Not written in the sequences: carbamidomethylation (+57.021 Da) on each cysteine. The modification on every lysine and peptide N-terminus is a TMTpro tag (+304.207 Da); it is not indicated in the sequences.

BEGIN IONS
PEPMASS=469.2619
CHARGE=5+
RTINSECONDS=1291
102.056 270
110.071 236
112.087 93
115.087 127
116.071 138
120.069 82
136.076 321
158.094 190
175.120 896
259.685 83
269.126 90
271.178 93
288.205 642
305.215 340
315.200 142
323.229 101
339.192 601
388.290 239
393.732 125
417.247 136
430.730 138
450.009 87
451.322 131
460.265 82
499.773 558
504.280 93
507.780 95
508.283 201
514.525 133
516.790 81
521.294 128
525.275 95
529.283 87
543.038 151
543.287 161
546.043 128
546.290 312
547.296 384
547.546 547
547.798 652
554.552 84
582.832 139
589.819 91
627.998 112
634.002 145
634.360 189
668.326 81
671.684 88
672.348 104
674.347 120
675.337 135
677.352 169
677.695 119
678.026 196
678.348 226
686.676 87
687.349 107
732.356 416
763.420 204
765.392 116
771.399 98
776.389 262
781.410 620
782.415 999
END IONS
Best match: RGERPDYKGEEELR (0.99)
Modified residues: only the fixed ones
Molecular formula: C88[13C]14H166N26[15N]4O32
Calculated mass: 2341.2636 Da
Explained intensity: 40%
Backbone bonds with an ion: 9 of 13
Protein's organism: Mus musculus
Annotated peaks: 175.120 -> y1; 288.205 -> y2; 417.247 -> y3; 546.290 -> y4; 675.337 -> y5; 732.356 -> y6; 582.832 -> y7++; 627.998 -> y13+++; 508.283 -> b6++; 339.192 -> b6+++; 589.819 -> b7++; 158.094 -> y1-NH3; 271.178 -> y2-NH3; 393.732 -> b4-NH3++; 499.773 -> b6-NH3++; 102.056 -> immonium E; 112.087 -> immonium R-NH3; 136.076 -> immonium Y; 305.215 -> whole tag

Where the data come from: The specimen is from Mus musculus. Experimental condition: material: medial prefrontal cortex. Peptides were produced with trypsin as the protease. Note that the instrument was Orbitrap Fusion Lumos.